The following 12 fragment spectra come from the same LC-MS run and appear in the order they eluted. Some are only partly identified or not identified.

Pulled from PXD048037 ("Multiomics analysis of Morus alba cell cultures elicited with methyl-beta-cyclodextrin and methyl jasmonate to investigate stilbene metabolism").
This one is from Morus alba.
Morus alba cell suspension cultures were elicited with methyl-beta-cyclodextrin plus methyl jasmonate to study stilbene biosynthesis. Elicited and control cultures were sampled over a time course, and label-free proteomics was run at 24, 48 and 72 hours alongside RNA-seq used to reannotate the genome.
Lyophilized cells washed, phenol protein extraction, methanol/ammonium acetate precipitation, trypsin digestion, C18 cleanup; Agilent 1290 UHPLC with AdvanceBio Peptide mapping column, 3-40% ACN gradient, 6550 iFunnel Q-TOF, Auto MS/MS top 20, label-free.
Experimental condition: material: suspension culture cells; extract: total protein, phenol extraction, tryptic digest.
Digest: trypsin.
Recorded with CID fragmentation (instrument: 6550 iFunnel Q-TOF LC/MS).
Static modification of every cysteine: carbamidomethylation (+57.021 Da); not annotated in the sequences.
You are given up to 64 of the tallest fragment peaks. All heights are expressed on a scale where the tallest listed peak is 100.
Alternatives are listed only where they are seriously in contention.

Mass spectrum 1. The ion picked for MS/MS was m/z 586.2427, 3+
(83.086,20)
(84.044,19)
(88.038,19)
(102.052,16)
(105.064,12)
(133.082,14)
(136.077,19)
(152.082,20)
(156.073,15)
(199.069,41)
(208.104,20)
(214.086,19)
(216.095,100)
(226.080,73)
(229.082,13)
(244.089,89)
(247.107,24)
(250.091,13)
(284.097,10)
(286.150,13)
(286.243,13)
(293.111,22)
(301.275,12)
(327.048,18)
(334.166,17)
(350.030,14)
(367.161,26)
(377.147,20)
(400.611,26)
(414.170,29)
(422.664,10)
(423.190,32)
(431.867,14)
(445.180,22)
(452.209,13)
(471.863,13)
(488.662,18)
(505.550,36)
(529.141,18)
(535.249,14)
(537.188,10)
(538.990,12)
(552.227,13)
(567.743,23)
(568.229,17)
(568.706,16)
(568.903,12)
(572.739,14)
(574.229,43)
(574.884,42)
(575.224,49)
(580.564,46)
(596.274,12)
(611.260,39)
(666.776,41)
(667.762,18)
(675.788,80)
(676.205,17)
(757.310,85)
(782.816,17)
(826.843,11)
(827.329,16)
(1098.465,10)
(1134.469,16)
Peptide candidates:
#1 NEYESSQGEHGSGYGR (90%)
Calculated mass: 1755.7085 Da; Protein: Pro-resilin (L484_013569, W9QPR4)
Identified fragments: {"84.044": "imm E-H2O", "136.077": "imm Y", "216.095": "a2", "226.080": "b2-H2O", "244.089": "b2", "567.743": "y11^2+", "580.564": "p-NH3^3+", "596.274": "y6", "611.260": "y12^2+", "666.776": "y13-H2O^2+", "675.788": "y13^2+", "757.310": "y14^2+", "1134.469": "y11"}

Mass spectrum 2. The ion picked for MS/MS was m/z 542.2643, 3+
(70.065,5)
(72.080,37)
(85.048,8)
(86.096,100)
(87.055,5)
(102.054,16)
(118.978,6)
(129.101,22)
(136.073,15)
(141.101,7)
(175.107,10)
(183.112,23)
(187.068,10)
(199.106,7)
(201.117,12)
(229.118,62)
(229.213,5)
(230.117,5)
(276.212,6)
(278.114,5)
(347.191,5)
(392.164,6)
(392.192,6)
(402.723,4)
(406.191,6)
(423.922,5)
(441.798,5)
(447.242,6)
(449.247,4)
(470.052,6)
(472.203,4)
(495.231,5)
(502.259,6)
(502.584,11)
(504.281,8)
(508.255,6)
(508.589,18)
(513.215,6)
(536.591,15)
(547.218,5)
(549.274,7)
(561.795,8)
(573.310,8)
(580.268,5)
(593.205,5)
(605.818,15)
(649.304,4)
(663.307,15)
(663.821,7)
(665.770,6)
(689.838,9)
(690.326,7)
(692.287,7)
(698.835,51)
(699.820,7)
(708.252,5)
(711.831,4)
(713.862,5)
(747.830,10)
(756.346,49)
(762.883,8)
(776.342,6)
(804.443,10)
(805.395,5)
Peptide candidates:
#1 LDADNYETDAELKK (90%)
Calculated mass: 1623.7628 Da; Protein: Acireductone dioxygenase (L484_013321, W9SLZ2)
Identified fragments: {"86.096": "imm L/I", "87.055": "imm N", "102.054": "imm E", "129.101": "y1-H2O", "136.073": "imm Y", "229.118": "b2", "278.114": "internal NY", "402.723": "y7^2+", "536.591": "p-NH3^3+", "663.307": "y11^2+", "690.326": "y12-NH3^2+", "692.287": "b6", "698.835": "y12^2+", "747.830": "y13-NH3^2+", "756.346": "y13^2+", "804.443": "y7"}

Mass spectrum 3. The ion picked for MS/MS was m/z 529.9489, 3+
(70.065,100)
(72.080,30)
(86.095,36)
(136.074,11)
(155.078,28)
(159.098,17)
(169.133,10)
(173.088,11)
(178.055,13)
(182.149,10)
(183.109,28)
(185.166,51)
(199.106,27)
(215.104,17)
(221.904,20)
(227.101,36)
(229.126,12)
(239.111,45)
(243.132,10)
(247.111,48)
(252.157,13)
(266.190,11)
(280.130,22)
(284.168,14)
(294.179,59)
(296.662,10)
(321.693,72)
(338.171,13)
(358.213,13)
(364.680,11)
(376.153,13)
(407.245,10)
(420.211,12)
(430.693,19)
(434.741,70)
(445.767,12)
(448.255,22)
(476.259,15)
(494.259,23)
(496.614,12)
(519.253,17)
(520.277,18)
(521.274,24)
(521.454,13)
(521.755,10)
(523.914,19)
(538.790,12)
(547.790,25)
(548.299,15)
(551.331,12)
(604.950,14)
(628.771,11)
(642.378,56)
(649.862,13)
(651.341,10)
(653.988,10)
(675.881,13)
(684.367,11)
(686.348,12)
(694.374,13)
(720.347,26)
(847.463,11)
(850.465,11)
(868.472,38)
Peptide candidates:
#1 EAPPVPEPEPVVAEK (85%)
Calculated mass: 1586.8192 Da; Protein: Patellin-3 (L484_008304, W9RNQ0)
Identified fragments: {"70.065": "imm P", "72.080": "imm V", "280.130": "b3-H2O", "294.179": "internal PPV", "321.693": "y6^2+", "434.741": "y8^2+", "494.259": "b5", "520.277": "internal PPVPE", "547.790": "y10^2+", "642.378": "y6", "694.374": "y13^2+", "720.347": "b7", "850.465": "y8-H2O", "868.472": "y8"}

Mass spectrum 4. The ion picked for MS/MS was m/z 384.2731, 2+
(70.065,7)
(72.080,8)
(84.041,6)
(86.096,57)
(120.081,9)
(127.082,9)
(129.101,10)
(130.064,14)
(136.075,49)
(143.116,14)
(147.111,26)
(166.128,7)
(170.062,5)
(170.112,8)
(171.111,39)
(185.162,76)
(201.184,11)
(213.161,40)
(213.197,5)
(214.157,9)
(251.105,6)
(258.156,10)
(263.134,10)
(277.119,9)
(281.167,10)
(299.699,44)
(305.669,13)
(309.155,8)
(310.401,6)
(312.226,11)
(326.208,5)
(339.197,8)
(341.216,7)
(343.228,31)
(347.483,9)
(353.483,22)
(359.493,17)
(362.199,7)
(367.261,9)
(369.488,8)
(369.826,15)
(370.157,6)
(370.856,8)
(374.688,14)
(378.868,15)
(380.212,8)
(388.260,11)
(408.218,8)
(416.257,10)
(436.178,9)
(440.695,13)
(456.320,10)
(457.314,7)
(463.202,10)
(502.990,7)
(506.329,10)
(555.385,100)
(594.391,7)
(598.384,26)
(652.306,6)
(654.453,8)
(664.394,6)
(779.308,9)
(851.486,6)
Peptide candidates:
#1 LVVIPVK (95%)
Calculated mass: 766.5317 Da; Protein: glycine--tRNA ligase (L484_013137, W9RM55)
Identified fragments: {"70.065": "imm P", "72.080": "imm V", "86.096": "imm L/I", "129.101": "y1-H2O", "147.111": "y1", "185.162": "a2", "213.161": "b2", "312.226": "b3", "326.208": "y3-NH3", "343.228": "y3", "456.320": "y4", "555.385": "y5", "654.453": "y6"}

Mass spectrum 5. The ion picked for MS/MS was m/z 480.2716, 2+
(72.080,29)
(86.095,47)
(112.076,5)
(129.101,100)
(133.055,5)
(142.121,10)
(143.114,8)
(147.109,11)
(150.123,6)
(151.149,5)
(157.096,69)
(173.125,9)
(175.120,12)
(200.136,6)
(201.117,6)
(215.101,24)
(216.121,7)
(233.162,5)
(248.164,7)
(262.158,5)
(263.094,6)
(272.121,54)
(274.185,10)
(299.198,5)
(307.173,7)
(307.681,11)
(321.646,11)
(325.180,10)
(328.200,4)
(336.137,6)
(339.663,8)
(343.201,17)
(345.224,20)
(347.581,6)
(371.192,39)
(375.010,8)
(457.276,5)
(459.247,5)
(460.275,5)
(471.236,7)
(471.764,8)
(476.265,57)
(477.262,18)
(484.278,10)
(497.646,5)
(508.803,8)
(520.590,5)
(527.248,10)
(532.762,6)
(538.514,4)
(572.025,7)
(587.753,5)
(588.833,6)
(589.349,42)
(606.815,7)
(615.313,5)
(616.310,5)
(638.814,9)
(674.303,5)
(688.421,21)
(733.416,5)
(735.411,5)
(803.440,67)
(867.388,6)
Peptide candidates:
#1 GVDVIMAVR (99%)
Calculated mass: 958.5270 Da; Protein: Short-chain dehydrogenase TIC 32 (L484_024263, W9QPK6)
Identified fragments: {"72.080": "imm V", "86.095": "imm L/I", "129.101": "a2", "157.096": "b2", "175.120": "y1", "215.101": "internal VD", "272.121": "b3", "274.185": "y2", "328.200": "y3-NH3", "345.224": "y3", "371.192": "b4", "459.247": "y4-NH3", "471.764": "p-NH3^2+", "476.265": "y4", "484.278": "b5", "589.349": "y5", "615.313": "b6", "688.421": "y6", "803.440": "y7"}

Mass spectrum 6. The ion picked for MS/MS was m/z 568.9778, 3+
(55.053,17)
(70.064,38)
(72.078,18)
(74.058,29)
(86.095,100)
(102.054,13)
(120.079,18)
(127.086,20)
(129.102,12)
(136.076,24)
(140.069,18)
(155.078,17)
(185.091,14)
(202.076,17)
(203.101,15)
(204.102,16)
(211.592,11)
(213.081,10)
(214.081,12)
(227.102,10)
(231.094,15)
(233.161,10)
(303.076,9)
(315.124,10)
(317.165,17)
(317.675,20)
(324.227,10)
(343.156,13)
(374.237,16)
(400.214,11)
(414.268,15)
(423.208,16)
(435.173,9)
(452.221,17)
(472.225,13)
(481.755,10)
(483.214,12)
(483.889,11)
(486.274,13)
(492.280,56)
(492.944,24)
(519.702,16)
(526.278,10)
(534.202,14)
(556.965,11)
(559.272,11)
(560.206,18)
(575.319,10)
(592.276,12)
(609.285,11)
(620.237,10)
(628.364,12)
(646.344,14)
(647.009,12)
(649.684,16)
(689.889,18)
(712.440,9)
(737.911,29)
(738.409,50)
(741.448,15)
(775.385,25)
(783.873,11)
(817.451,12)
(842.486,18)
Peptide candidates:
#1 VAVGDVIYIEANSGAVK (90%)
Calculated mass: 1703.9094 Da; Protein: RuvB-like helicase (L484_009480, W9QZR4)
Identified fragments: {"72.078": "imm V", "86.095": "imm L/I", "102.054": "imm E", "129.102": "y1-H2O", "136.076": "imm Y", "374.237": "y4", "526.278": "y10^2+", "575.319": "y6", "646.344": "y7", "775.385": "y8", "817.451": "b8"}

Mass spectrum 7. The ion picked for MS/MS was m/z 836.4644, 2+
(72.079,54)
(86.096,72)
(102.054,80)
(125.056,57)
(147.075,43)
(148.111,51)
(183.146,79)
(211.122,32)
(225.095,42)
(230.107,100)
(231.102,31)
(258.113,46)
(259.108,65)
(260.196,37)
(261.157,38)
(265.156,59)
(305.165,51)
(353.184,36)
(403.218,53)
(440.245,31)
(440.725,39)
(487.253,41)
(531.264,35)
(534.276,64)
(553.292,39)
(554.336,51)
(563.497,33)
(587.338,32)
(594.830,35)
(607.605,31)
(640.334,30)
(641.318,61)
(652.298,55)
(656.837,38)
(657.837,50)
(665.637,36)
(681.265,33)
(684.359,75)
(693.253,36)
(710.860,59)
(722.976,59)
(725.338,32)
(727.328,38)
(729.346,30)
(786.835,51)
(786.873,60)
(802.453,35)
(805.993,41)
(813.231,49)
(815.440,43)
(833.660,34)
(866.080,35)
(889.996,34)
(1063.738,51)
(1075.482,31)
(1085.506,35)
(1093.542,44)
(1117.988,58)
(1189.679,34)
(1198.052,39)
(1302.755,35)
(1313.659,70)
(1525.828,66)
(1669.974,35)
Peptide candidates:
#1 EQILSIWDKAEVIK (85%)
Calculated mass: 1670.9243 Da; Protein: fructokinase (L484_003616, W9RP12)
Identified fragments: {"72.079": "imm V", "86.096": "imm L/I", "102.054": "a1", "258.113": "b2", "260.196": "y2", "353.184": "b3-H2O", "553.292": "b5-H2O", "594.830": "y10^2+", "802.453": "y7", "1313.659": "b11", "1525.828": "b13"}

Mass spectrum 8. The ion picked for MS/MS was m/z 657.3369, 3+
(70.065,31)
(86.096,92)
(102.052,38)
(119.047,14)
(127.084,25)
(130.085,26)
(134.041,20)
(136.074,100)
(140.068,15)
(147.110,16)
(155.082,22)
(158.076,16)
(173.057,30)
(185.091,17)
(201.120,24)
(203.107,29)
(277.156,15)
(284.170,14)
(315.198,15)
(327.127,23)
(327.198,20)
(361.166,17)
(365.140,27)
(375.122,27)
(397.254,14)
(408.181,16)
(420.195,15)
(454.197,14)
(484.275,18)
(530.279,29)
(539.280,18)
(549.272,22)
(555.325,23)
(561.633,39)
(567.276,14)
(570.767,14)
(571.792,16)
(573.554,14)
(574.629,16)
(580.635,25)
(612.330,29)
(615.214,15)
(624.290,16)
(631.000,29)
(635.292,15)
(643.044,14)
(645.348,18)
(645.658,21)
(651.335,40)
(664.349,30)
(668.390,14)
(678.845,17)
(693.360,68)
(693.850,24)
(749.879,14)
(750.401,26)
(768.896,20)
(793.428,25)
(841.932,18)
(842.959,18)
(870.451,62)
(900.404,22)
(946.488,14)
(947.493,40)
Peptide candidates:
#1 ETGPSLYYIDYIASLHK (99%)
Calculated mass: 1968.9833 Da; Protein: Proteasome subunit beta (L484_002590, W9SNM7)
Identified fragments: {"70.065": "imm P", "86.096": "imm L/I", "130.085": "y1-NH3", "136.074": "imm Y", "284.170": "y2", "397.254": "y3", "454.197": "b5-H2O", "555.325": "y5", "561.633": "y14^3+", "567.276": "b6-H2O", "580.635": "y15^3+", "651.335": "p-H2O^3+", "693.360": "y11^2+", "793.428": "y13^2+", "841.932": "y14^2+", "870.451": "y15^2+", "946.488": "y8"}

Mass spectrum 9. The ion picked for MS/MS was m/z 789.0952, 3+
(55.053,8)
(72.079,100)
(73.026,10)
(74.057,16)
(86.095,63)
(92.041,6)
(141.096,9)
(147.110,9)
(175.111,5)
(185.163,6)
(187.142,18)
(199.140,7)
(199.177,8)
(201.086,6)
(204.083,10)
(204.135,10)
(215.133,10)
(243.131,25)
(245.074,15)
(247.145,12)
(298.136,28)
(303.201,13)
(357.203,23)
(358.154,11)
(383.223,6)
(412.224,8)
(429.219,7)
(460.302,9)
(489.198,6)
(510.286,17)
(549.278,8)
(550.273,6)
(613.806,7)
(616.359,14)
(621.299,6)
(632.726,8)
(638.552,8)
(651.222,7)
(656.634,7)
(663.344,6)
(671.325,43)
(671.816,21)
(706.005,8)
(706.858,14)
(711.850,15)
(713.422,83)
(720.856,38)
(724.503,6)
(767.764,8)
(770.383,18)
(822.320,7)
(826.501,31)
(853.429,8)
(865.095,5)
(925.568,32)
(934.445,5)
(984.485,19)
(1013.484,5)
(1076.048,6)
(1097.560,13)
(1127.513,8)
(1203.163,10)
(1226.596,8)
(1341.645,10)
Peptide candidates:
#1 TLTTVHEAMLEDVVLPAEIVGK (99%)
Calculated mass: 2364.2610 Da; Protein: 40S ribosomal protein S7 (L484_019950, W9R7J6)
Identified fragments: {"72.079": "imm V", "86.095": "imm L/I", "147.110": "y1", "187.142": "a2", "201.086": "internal EA", "204.135": "y2", "243.131": "internal LE", "245.074": "internal ED", "298.136": "internal PAE", "303.201": "y3", "489.198": "internal MLED", "549.278": "b10^2+", "613.806": "b11^2+", "616.359": "y6", "671.325": "b12^2+", "711.850": "b13-H2O^2+", "713.422": "y7", "720.856": "b13^2+", "770.383": "b14^2+", "826.501": "y8", "853.429": "b8", "925.568": "y9", "984.485": "b9", "1097.560": "b10", "1226.596": "b11", "1341.645": "b12"}

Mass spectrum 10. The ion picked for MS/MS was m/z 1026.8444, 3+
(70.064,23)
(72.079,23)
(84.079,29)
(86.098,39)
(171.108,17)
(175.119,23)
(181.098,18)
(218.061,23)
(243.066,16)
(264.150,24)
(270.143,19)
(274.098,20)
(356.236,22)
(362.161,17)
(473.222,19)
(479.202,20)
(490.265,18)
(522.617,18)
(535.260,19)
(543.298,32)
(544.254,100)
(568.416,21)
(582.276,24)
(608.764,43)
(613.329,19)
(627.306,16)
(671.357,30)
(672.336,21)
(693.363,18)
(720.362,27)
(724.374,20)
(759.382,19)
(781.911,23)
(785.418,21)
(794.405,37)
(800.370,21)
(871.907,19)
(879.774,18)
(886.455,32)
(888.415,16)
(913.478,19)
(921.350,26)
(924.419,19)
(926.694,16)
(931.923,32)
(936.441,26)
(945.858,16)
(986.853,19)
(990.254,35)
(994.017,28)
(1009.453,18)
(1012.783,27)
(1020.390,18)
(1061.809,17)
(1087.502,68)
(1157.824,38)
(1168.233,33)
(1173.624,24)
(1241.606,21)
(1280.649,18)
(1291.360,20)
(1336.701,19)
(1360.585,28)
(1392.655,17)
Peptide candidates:
#1 AMVLQGAEILFYPTAIGSEPQDQELDSR (90%)
Calculated mass: 3077.5016 Da; Protein: N-carbamoylputrescine amidase (L484_022327, W9QRK3)
Identified fragments: {"70.064": "imm P", "72.079": "imm V", "86.098": "imm L/I", "175.119": "y1", "270.143": "internal PTA", "490.265": "y4", "535.260": "y9-H2O^2+", "543.298": "b5", "544.254": "y9^2+", "608.764": "y10^2+", "671.357": "b7", "871.907": "y16^2+", "913.478": "b9", "1087.502": "y9", "1173.624": "b11", "1336.701": "b12", "1360.585": "y12"}

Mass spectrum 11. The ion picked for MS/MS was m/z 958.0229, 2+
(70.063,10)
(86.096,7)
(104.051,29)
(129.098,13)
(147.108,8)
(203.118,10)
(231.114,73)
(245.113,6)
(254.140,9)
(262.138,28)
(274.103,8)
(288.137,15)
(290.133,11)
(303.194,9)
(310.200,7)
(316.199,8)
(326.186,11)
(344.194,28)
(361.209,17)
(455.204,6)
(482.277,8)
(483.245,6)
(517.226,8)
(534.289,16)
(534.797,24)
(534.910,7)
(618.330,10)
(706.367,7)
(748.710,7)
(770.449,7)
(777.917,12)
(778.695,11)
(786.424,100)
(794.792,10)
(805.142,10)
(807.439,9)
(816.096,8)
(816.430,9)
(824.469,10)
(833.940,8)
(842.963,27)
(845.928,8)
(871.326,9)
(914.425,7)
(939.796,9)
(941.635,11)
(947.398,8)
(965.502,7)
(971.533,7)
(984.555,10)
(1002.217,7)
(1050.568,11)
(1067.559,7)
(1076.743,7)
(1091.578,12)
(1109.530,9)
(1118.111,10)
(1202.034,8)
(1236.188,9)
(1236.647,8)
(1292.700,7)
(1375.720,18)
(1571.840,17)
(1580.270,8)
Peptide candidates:
#1 MVIPVGNIFQDLQVVDK (90%)
Calculated mass: 1914.0285 Da; Protein: protein-L-isoaspartate(D-aspartate) O-methyltransferase (L484_018948, W9RSM5)
Identified fragments: {"70.063": "imm P", "86.096": "imm L/I", "104.051": "imm M", "203.118": "a2", "231.114": "b2", "245.113": "y2-NH3", "262.138": "y2", "316.199": "a3", "326.186": "b3-H2O", "344.194": "b3", "361.209": "y3", "777.917": "y14-NH3^2+", "786.424": "y14^2+", "807.439": "b8-NH3", "824.469": "b8", "842.963": "y15^2+", "971.533": "b9", "1091.578": "y9", "1375.720": "y12", "1571.840": "y14"}

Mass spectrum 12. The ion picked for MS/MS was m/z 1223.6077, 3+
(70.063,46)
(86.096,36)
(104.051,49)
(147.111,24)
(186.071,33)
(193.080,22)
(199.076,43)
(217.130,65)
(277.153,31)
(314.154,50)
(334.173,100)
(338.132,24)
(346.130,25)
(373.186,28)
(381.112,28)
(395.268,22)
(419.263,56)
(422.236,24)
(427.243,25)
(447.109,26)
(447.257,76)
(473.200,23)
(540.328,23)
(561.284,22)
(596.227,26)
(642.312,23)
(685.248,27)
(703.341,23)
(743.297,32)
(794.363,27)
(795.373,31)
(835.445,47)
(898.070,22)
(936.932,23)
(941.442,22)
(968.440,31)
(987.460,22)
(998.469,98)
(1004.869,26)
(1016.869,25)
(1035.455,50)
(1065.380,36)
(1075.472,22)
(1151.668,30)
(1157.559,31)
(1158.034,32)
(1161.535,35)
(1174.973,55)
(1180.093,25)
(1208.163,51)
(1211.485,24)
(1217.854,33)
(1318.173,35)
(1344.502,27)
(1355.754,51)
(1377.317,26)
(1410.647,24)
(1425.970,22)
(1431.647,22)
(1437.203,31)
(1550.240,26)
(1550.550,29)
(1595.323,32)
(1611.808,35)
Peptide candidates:
#1 IYGIPLGGTIIEQPFSIGGSGSSYLYGFFDQAWK (60%)
Identified fragments: {"70.063": "imm P", "86.096": "imm L/I", "147.111": "y1", "277.153": "b2", "334.173": "b3", "338.132": "internal SSY", "373.186": "internal QPF", "419.263": "a4", "447.257": "b4", "794.363": "y6", "941.442": "y7", "998.469": "y8", "1157.559": "y21^2+", "1161.535": "y9", "1355.754": "b13", "1611.808": "y30^2+"}